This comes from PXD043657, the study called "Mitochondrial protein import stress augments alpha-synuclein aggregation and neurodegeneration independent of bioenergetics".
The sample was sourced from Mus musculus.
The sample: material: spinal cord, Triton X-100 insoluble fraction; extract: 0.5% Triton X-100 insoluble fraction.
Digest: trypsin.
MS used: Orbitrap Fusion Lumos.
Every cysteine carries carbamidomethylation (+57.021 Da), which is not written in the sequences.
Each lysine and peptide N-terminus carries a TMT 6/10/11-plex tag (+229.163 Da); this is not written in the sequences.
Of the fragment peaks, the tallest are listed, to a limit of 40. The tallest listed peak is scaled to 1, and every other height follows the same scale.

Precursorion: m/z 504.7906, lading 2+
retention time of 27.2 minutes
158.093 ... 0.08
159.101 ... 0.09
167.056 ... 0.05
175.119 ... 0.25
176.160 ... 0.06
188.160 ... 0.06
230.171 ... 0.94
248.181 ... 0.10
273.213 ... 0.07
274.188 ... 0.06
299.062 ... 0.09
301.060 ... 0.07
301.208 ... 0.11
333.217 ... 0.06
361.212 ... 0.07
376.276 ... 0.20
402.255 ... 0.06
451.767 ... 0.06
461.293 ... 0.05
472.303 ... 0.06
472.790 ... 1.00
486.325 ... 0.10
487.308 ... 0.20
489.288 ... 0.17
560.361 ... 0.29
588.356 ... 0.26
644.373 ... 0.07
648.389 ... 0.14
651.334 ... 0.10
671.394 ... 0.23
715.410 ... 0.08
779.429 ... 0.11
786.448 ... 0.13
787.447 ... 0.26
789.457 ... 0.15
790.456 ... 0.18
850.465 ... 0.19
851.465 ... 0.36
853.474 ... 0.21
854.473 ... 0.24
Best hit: ATSVM(+15.99)VR (secure)
Modified residues: oxidation on M5 | Calculated monoisotopic mass: 1007.5637 Da | Precursor mass error: +3.0 ppm | Matched intensity: 52% | Backbone bonds with an ion: 6 of 6 | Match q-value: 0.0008 | Observed mass: 1007.567 Da | Stretches of unproven order: none
Peak identities:
158.093,y(1)-NH3
175.119,y(1)
230.171,cleaved tag
273.213,a(1)
274.188,y(2)
301.208,b(1)
402.255,b(2)
461.293,a(3)
472.790,prec-CH4SO++
489.288,b(3)
560.361,a(4)
588.356,b(4)
644.373,y(6)-CH4SO
671.394,b(5)-CH4SO